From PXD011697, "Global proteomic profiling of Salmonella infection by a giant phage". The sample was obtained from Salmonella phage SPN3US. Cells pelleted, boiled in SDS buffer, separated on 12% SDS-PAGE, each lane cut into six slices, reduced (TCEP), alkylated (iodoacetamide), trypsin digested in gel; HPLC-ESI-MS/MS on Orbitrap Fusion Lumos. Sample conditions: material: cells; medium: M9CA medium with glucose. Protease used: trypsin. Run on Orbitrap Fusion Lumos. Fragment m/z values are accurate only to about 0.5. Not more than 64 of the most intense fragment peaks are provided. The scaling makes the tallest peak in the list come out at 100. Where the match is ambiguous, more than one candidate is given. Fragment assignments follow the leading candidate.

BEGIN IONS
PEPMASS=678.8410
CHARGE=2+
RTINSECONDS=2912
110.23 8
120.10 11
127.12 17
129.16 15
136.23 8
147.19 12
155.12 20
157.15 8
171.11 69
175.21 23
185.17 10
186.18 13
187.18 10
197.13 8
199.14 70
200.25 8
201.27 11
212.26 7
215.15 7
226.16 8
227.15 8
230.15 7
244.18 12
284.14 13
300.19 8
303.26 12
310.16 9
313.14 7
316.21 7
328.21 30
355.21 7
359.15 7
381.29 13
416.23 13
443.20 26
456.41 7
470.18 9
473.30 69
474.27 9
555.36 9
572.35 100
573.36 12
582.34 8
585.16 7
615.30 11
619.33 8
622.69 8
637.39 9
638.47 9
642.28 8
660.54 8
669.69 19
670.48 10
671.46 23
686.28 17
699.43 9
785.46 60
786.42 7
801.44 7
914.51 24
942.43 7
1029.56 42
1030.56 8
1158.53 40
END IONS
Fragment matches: {"y1+ +R": 175.21, "y2+ +Q": 303.26, "y3+ +L": 416.23, "y4+ +G": 473.30, "y5+ +V": 572.35, "y6+ +V": 671.46, "y7+ +N": 785.46, "y8+ +E": 914.51, "y9+ +D": 1029.56, "y10+ +E": 1158.53, "y11++ +A": 615.30, "b2+ +[+26.0157]-TA": 199.14, "b3+ +E": 328.21, "b4+ +D": 443.20, "b6+ +EN": 686.28, "y1-H2O+": 157.15, "y4-NH3+": 456.41, "y5-NH3+": 555.36, "b3-H2O+": 310.16, "a2+": 171.11, "a3+": 300.19, "precursor-H2O++": 669.69, "y4+ isotope": 474.27, "y5+ isotope": 573.36, "y7+ isotope": 786.42, "y9+ isotope": 1030.56}
Candidate peptides:
* [+26.0157]-TAEDENVVGLQR (favoured)
Neutral mass: 1355.667 Da